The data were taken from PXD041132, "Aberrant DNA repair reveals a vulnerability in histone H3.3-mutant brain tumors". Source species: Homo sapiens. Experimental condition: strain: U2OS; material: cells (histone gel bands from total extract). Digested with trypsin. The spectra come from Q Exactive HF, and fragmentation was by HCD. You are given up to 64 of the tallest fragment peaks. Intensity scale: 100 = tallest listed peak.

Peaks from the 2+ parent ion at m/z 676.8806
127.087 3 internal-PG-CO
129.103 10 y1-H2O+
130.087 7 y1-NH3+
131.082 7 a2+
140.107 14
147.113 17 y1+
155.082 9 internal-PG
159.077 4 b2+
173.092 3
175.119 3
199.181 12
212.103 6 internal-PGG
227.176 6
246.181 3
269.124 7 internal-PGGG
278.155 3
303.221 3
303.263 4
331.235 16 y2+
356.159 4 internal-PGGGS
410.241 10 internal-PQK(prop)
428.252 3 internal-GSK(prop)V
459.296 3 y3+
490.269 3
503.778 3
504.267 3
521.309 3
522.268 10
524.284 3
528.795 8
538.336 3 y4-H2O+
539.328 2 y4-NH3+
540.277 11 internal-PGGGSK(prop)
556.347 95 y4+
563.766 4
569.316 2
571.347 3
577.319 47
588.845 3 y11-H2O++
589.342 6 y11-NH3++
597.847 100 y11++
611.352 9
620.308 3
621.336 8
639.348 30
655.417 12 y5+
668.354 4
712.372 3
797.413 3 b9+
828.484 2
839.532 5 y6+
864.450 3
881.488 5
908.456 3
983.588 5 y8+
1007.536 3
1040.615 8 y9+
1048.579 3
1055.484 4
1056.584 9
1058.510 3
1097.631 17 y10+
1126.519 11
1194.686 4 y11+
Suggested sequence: SAPGGGSK(prop)VPQK(prop)K - very likely, 90%
Mods: propionylation on K8 and propionylation on K12 | Molecular formula: C59H101N17O19 | Monoisotopic mass: 1351.7460 Da | Precursor mass error: +0.5 ppm | Bonds covered: 10 of 12 | Taxon: Homo sapiens | Neutral mass: 1351.747 Da